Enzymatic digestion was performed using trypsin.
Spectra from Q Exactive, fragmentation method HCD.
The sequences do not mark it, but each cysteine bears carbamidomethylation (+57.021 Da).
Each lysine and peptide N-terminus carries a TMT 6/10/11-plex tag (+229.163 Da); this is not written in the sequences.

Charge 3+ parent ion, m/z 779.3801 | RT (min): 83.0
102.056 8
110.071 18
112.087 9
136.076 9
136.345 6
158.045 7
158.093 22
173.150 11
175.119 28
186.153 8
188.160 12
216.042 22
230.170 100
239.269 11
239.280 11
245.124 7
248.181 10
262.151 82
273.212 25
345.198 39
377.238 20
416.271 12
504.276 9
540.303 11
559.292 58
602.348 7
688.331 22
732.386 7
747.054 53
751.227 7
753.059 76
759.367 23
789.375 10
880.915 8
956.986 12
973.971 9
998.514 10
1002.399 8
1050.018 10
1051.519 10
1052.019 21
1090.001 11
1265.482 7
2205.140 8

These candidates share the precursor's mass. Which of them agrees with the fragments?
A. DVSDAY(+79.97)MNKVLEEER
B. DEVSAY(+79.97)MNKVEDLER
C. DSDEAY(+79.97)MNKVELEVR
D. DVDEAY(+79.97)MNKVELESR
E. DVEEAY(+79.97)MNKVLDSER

D

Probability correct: 0.99
Interpreted peaks: y1 (175.12) | y2 (262.15) | y4 (504.28) | y6 (732.39) | y8++ (602.35) | y10++ (789.38) | b1 (345.20) | b3 (559.29) | b4 (688.33) | b5 (759.37) | b6 (1002.40) | y1-NH3 (158.09) | y2-NH3 (245.12) | y12-NH3++ (880.92) | a2 (416.27) | immonium E (102.06) | immonium R-NH3 (112.09) | immonium Y (136.08) | immonium Y(ph) (216.04) | intact tag (230.17)